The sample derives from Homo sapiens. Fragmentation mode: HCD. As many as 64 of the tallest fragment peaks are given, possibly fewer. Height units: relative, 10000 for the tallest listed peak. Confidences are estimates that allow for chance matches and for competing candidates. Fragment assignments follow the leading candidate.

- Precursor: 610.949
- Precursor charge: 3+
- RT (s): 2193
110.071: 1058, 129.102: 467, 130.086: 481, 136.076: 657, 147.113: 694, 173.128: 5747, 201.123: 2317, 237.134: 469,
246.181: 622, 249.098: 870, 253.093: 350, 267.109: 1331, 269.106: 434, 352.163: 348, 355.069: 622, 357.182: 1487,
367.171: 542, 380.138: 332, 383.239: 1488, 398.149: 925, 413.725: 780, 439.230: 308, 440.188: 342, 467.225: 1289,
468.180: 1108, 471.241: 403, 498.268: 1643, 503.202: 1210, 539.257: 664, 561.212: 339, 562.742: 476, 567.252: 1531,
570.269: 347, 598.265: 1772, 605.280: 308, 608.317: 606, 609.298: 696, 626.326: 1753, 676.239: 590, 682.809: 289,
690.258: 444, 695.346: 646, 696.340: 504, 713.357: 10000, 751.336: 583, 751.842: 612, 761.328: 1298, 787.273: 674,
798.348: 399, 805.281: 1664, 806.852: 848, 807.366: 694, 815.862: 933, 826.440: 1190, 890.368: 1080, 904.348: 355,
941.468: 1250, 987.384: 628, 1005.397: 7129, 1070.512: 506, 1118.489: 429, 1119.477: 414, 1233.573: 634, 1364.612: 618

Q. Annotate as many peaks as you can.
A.
147.113  y1 +K
246.181  y2 +V
383.239  y3 +H
498.268  y4 +D
626.326  y5 +Q
713.357  y6 +S
357.182  y6^2
826.440  y7 +I
413.725  y7^2
941.468  y8 +D
471.241  y8^2
1070.512  y9 +E
1233.573  y10 +Y
1364.612  y11 +M
682.809  y11^2
751.336  y12^2 +H
815.862  y13^2 +E
201.123  b2 +TV
467.225  b4 +EH
598.265  b5 +M
761.328  b6 +Y
890.368  b7 +E
1005.397  b8 +D
503.202  b8^2
1118.489  b9 +I
129.102  y1-18
130.086  y1-17
608.317  y5-18
609.298  y5-17
695.346  y6-18
806.852  y13-18^2
987.384  b8-18
173.128  a2
439.230  a4
570.269  a5
237.134  int(HV)
249.098  int(EH-18)
253.093  int(DH)
267.109  int(EH)
269.106  int(HM)
352.163  int(DHV)
380.138  int(EHM-18)
398.149  int(EHM)
468.180  int(SQDH)
561.212  int(EHMY)
110.071  imm(H)
136.076  imm(Y)
751.842  y12^2+i

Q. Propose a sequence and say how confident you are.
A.
1. TVEHMYEDISQDHVK	99%

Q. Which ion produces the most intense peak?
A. That's y6 at m/z 713.357, in other words the last 6 residues (SQDHVK), charge 1+.

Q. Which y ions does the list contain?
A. y1, y2, y3, y4, y5, y6, y7, y8, y9, y10, y11, y12 and y13.